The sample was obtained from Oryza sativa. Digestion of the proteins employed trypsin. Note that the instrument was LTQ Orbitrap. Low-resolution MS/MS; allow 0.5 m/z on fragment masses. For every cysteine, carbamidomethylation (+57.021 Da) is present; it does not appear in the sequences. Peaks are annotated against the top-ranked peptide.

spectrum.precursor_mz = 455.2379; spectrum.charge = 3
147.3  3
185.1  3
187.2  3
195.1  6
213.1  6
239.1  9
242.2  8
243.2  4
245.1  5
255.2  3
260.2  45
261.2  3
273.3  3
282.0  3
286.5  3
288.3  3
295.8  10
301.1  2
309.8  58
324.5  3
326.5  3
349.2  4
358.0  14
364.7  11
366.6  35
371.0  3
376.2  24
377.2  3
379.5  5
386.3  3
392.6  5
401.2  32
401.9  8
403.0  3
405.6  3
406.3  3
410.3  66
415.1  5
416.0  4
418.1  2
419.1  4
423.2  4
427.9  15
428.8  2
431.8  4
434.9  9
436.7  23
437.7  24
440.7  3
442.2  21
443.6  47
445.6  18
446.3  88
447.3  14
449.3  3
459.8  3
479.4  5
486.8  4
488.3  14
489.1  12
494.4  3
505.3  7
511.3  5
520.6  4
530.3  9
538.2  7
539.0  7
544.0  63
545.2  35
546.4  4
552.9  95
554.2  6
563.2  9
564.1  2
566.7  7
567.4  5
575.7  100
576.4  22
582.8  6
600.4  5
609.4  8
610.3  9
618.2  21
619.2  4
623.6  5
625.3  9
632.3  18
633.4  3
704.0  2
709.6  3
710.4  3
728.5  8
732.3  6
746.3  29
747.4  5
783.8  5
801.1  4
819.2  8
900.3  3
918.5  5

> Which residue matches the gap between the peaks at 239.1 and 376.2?
Gap 137.1: histidine (H), residue mass 137.1.

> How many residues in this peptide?
The peptide is 12 residues long.

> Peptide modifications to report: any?
No, nothing to report.

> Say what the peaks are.
y2 +LK	260.2
y4 +GE	446.3
y6 +SV	632.3
y7 +N	746.3
y10++ +HLE	563.2
b2 +TH	239.1
b3 +H	376.2
b5 +LE	618.2
b5++	309.8
b6 +N	732.3
b6++	366.6
b7 +S	819.2
b7++	410.3
b8 +V	918.5
b9++ +G	488.3
b10++ +E	552.9
y7-H2O++	364.7
b3 M+1	377.2
y4 M+1	447.3
b5 M+1	619.2
y6 M+1	633.4
y7 M+1	747.4

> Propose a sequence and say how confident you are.
THHLENSVGELK
Conf.: 99%

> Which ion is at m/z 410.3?
Identity of m/z 410.3: b7++ - the first 7 residues (THHLENS), charge 2+.

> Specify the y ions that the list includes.
y2, y4, y6, y7 and y10.

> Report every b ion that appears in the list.
b2, b3, b5, b6, b7, b8, b9 and b10.

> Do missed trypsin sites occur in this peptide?
No, none.